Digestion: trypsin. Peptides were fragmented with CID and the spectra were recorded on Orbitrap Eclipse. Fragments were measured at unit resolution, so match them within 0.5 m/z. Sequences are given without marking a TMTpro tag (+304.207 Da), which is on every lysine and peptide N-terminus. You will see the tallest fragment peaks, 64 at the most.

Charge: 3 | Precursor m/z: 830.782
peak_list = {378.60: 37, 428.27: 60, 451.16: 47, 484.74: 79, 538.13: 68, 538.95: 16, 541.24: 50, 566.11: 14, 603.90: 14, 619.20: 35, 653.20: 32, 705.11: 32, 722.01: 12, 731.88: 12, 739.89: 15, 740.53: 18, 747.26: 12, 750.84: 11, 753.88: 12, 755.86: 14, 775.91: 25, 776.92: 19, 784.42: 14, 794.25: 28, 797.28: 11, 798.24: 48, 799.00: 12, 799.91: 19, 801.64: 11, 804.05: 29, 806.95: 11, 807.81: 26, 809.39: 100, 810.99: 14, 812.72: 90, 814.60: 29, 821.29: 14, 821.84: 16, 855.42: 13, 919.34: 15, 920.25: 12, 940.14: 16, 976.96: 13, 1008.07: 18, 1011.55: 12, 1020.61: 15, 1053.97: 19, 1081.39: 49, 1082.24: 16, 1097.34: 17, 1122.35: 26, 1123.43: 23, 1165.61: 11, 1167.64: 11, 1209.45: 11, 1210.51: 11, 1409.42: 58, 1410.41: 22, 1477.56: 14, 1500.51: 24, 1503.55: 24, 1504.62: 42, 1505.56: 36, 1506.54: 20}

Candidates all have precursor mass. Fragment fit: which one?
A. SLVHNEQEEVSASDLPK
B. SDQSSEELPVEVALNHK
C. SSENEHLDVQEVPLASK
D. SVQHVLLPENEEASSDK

Candidate D. Matched fragment ions of the b and y series: 8 for A, 6 for B, 5 for C and 18 for D.

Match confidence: almost certain
Interpreted peaks:
451.16,y1
566.11,y2
653.20,y3
1409.42,y10
705.11,y10++
619.20,b3
378.60,b4++
855.42,b5
428.27,b5++
484.74,b6++
1081.39,b7
541.24,b7++
775.91,b11++
919.34,b14++
1020.61,b16++
794.25,y5-NH3
809.39,y12-H2O++
1011.55,b16-H2O++
1082.24,b7 isotope
1410.41,y10 isotope